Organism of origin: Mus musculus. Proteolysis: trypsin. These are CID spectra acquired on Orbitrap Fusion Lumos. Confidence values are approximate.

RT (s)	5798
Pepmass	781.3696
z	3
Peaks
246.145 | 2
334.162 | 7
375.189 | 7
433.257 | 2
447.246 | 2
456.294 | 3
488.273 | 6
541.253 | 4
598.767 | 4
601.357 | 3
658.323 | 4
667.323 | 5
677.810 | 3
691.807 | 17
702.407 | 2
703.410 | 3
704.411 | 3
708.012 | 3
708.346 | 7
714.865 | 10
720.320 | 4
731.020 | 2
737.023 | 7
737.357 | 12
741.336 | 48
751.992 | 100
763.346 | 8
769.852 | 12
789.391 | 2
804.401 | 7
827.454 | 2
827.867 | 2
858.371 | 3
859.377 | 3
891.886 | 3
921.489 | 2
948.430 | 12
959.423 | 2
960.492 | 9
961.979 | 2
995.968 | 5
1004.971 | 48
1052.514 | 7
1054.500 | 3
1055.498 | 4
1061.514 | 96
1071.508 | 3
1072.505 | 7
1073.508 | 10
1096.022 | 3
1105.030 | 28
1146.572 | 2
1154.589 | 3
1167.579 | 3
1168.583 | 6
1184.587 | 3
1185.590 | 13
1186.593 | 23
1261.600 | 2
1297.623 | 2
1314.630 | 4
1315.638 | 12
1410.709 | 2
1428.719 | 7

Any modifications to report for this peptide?
No.

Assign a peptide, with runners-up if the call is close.
RYLPDGSYEDWGVDELIISD
Confidence: 99%

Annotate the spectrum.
{"b18(2+)": 1061.514, "b17(2+)": 1004.971, "b19(2+)": 1105.030, "b11(2+)": 691.807, "b16(2+)": 948.430, "b13(2+)": 769.852, "y9": 960.492, "b18-H2O(2+)": 1052.514, "y3": 334.162, "y7": 804.401, "b17-H2O(2+)": 995.968, "b10(2+)": 598.767, "b12(2+)": 720.320, "b9(2+)": 541.253, "b19-H2O(2+)": 1096.022, "b15(2+)": 891.886, "y11": 1261.600, "y4": 447.246, "b3": 433.257, "y10": 1146.572, "b7": 789.391}

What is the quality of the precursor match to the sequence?
A theoretical m/z of 781.3656 puts the error at +5.1 ppm.

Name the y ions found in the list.
y3, y4, y7, y9, y10 and y11.